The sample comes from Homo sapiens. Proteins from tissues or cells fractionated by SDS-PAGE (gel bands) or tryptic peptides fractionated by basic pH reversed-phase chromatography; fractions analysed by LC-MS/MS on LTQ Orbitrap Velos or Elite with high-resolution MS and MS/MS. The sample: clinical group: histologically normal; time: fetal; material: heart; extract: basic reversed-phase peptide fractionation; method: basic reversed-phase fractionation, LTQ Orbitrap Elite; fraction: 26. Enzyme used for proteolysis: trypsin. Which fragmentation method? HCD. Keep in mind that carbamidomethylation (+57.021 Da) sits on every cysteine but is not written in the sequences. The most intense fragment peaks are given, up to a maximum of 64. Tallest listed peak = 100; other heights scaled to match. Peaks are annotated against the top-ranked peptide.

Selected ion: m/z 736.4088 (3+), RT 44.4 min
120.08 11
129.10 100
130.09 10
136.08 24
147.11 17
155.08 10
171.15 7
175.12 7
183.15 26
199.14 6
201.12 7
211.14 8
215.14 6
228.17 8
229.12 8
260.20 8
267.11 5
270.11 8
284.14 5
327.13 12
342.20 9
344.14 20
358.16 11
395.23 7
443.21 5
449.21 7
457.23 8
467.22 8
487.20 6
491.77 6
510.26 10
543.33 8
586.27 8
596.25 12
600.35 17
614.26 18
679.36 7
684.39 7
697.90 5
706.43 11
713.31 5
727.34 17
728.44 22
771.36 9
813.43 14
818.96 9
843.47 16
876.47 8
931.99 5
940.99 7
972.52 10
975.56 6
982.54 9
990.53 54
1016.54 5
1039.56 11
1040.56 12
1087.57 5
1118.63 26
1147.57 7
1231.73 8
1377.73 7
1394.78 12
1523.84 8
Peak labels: y(1)-H2O (129.10) | y(8) (990.53) | y(9) (1118.63) | immonium Y (136.08) | y(6) (728.44) | int. VED (344.14) | y(5) (600.35) | y(1) (147.11) | y(7) (843.47) | b(7) (813.43) | y(11) (1394.78) | immonium F (120.08) | int. EDI (358.16) | int. GP (155.08) | y(8)-H2O (972.52) | y(1)-NH3 (130.09) | y(13)²⁺ (818.96) | y(2) (260.20) | y(10) (1231.73) | y(14)²⁺ (876.47) | y(4) (543.33) | b(2)-NH3 (211.14) | int. VEDI (457.23) | int. VE (229.12) | b(2) (228.17) | y(15)²⁺ (940.99) | b(6) (684.39) | int. VE-CO (201.12) | int. VV-CO (171.15) | int. VV (199.14) | int. EDIE (487.20) | y(11)²⁺ (697.90) | y(15)-H2O²⁺ (931.99) | int. PW (284.14) | int. VVED (443.21)
Top candidate: KVVEDIEYLKFDKGPWLK (99%)
Elemental formula: C106H163N23O28
Explained intensity: 65%
Bonds covered: 15 of 17
Protein's organism: Homo sapiens
Neutral mass: 2206.205 Da
Order not shown by the fragments: K1-V2, P15-W16